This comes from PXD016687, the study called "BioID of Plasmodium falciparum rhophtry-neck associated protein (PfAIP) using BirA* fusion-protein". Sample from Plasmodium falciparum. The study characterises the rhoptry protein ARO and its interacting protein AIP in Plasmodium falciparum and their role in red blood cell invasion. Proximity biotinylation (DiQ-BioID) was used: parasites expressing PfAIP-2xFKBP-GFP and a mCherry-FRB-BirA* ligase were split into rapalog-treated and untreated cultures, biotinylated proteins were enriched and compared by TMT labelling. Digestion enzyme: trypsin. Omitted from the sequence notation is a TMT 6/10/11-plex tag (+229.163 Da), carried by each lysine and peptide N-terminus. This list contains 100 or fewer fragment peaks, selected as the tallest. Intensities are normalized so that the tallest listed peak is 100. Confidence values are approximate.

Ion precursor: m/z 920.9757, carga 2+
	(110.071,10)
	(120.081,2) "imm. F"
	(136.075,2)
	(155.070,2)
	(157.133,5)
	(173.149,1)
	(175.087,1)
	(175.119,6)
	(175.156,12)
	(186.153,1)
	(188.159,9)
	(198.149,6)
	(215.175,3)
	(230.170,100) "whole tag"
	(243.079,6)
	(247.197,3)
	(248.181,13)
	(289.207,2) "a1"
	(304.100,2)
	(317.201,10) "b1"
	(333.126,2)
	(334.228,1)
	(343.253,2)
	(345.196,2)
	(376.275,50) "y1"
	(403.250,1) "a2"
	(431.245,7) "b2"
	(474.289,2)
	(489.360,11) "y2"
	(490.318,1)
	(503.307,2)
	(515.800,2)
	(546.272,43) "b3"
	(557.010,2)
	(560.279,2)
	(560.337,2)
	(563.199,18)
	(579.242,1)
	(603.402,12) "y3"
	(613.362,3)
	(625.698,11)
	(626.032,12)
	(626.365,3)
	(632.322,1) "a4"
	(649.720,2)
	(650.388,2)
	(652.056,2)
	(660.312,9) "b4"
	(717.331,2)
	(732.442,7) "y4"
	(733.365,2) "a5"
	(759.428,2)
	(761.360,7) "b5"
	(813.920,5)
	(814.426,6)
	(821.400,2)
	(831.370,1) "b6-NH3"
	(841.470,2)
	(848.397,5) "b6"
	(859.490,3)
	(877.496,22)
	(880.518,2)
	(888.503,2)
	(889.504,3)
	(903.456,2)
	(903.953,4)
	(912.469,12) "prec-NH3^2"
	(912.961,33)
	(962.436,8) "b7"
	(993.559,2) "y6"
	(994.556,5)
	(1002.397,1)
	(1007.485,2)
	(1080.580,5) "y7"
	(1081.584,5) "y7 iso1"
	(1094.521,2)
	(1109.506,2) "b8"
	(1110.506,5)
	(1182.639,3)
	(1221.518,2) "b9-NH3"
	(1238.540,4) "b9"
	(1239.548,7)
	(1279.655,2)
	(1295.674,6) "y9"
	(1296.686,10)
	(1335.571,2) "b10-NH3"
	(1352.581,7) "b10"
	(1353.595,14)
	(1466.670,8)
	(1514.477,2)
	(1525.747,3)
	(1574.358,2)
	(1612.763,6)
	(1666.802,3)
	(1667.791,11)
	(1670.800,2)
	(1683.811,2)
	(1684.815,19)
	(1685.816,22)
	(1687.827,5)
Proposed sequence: SNDNTSNFENIK
Confidence in the match: very high, 99%
Explained intensity: 46%; Backbone bonds with an ion: 11 of 11; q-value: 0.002; From protein: FACT complex subunit (O00867); Residues: 105-116; Protein's organism: Plasmodium falciparum